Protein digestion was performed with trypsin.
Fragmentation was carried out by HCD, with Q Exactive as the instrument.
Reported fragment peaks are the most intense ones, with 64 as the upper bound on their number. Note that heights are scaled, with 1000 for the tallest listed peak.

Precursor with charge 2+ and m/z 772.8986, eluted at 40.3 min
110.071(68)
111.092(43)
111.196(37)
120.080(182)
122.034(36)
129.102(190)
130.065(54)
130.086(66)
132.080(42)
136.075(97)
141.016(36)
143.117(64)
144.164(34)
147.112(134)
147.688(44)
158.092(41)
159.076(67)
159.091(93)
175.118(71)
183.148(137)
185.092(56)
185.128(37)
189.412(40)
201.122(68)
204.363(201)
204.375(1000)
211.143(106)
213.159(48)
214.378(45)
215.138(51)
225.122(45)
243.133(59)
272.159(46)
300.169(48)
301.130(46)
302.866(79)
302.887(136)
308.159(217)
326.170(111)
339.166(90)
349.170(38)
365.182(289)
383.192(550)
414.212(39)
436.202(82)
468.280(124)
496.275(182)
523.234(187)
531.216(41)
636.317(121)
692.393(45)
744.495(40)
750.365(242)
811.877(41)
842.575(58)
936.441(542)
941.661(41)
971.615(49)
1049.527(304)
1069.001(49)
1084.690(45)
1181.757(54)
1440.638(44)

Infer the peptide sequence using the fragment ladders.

The precursor ion (m/z 772.8986, charge 2+) has a neutral mass of 1543.783 Da.

With water plus a proton (19.018) as the starting point, the y ladder from the C-terminus reads:
y1 147.112: +128.094 = K
y3 349.170: +202.058 = a gap that fits A + M, or D + S (order open)
y4 436.202: +87.032 = S
y5 523.234: +87.032 = S
y6 636.317: +113.083 = L/I
y7 750.365: +114.048 = N
y8 936.441: +186.076 = W
y9 1049.527: +113.086 = L/I
Interval from the last y ion to the full peptide (MH+): 495.26 = residues not identified by this step

The b ladder begins at 1.007 (a proton) and is read from the N-terminus:
b? 225.122: +224.115 = residues not identified by this step
b? 326.170: +101.048 = T
b? 383.192: +57.022 = G
b? 496.275: +113.083 = L/I

From these steps alone: [gap 224.115]TGLLWNLSS[gap 202.058]K. Leu and Ile weigh the same, so both are written L.

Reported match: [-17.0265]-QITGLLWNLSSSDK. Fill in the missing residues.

224.115: [-17.0265]-QI, 224.116 by calculation
202.058: SD, 202.059 by calculation
The whole peptide comes to 1543.788 Da, against 1543.783 measured.

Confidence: 99%
Peak annotations: 129.10 y1-H2O; 130.09 y1-NH3; 147.11 y1; 159.08 int(TG); 159.09 Imm-W; 201.12 int(LS); 215.14 int(IT); 225.12 b2; 272.16 int(ITG); 300.17 int(LW); 301.13 int(WN); 308.16 b3-H2O; 326.17 b3; 349.17 y3; 365.18 b4-H2O; 383.19 b4; 414.21 int(LWN); 436.20 y4; 468.28 a5; 496.28 b5; 523.23 y5; 636.32 y6; 750.37 y7; 936.44 y8; 1049.53 y9